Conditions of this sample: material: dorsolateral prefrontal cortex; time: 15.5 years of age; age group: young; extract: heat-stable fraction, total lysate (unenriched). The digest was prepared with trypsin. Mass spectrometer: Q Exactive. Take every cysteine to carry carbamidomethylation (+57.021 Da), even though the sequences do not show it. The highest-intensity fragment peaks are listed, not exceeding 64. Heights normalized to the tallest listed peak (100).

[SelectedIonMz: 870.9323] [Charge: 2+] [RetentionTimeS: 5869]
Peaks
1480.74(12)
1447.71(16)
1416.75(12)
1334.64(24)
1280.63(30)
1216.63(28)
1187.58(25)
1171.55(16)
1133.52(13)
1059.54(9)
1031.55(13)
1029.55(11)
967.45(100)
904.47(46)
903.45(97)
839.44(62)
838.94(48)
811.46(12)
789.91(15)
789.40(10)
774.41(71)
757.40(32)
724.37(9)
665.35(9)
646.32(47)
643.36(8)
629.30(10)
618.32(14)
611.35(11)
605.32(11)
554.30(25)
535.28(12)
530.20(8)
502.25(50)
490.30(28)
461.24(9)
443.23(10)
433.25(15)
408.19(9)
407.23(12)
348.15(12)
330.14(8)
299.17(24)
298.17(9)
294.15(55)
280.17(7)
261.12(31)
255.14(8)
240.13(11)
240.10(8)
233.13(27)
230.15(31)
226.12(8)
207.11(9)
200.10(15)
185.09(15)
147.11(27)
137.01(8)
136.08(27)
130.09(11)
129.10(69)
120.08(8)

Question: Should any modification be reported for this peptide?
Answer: Yes, specifically oxidation on M15.

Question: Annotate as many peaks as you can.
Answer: 147.11 y1 +K; 294.15 y2 +M(ox); 407.23 y3 +L; 554.30 y4 +F; 967.45 y9; 1280.63 y12 +GQK; 1480.74 y14 +SL; 789.40 y15^2 +P; 261.12 b2 +YP; 348.15 b3 +S; 461.24 b4 +L; 646.32 b6 +GQ; 774.41 b7 +K; 1187.58 b12; 1334.64 b13 +F; 1447.71 b14 +L; 724.37 b14^2; 129.10 y1-H2O; 130.09 y1-NH3; 230.15 y2-CH4SO; 490.30 y4-CH4SO; 605.32 y5-CH4SO; 903.45 y9-CH4SO; 1031.55 y10-CH4SO; 1216.63 y12-CH4SO; 1416.75 y14-CH4SO; 757.40 y15-CH4SO^2; 330.14 b3-H2O; 443.23 b4-H2O; 629.30 b6-NH3; 233.13 a2; 433.25 a4; 618.32 a6; 838.94 prec-CH4SO^2; 185.09 int. PS; 280.17 int. PSL-H2O; 298.17 int. PSL; 299.17 int. LGQ; 611.35 int. PSLGQK; 120.08 imm F; 136.08 imm Y; 789.91 y15^2 iso1; 839.44 prec-CH4SO^2 iso1

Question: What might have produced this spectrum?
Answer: YPSLGQKPGGSDFLM(ox)K
Confidence: very high

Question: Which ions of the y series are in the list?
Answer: y1, y2, y3, y4, y9, y12, y14 and y15.